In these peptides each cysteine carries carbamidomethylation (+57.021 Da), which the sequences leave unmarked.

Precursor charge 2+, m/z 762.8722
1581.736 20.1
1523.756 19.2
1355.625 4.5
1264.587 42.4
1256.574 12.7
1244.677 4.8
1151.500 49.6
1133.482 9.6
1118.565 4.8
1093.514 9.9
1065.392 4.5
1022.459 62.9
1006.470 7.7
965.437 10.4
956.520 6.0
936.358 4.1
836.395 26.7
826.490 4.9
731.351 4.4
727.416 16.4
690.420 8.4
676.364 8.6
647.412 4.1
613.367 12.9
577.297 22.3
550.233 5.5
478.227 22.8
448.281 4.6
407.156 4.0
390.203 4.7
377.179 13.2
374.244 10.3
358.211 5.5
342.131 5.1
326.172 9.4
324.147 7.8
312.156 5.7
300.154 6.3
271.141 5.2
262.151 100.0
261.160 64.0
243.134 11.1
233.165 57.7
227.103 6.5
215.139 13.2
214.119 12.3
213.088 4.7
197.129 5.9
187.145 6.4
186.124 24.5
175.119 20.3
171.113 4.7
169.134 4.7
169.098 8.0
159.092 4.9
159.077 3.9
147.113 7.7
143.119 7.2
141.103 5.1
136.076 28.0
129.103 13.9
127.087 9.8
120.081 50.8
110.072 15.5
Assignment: IFLEGECVVTN[+0.9840]SR - almost certain, 99%
Mods: deamidation on N11
Chemical formula: C65H105N17O23S
Calculated mass: 1523.7290 Da
Error: +0.6 ppm
Explained intensity: 62%
Bond coverage: 11 of 12
Residues whose order the peaks leave open: I1-F2
Peaks accounted for:
m/z 262.151: y_2
m/z 261.160: b_2
m/z 1022.459: y_9
m/z 233.165: a_2
m/z 120.081: imm. F
m/z 1151.500: y_10
m/z 1264.587: y_11
m/z 836.395: y_7
m/z 478.227: y_4
m/z 577.297: y_5
m/z 175.119: y_1
m/z 215.139: LE-CO internal
m/z 377.179: y_3
m/z 243.134: LE internal
m/z 965.437: y_8
m/z 374.244: b_3
m/z 1133.482: y_10-H2O
m/z 676.364: y_6
m/z 300.154: LEG internal
m/z 390.203: FLE internal

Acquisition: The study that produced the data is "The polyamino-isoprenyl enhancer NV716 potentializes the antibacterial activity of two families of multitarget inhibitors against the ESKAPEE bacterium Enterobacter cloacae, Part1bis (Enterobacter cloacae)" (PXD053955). The sample was taken from Enterobacter cloacae. Sample conditions: strain: ATCC 23355; material: cell lysate; extract: streptavidin enrichment of click-labelled proteins. Digestion enzyme: trypsin. Spectra from Q Exactive Plus. Note that fragments of known charge are reported as if singly charged.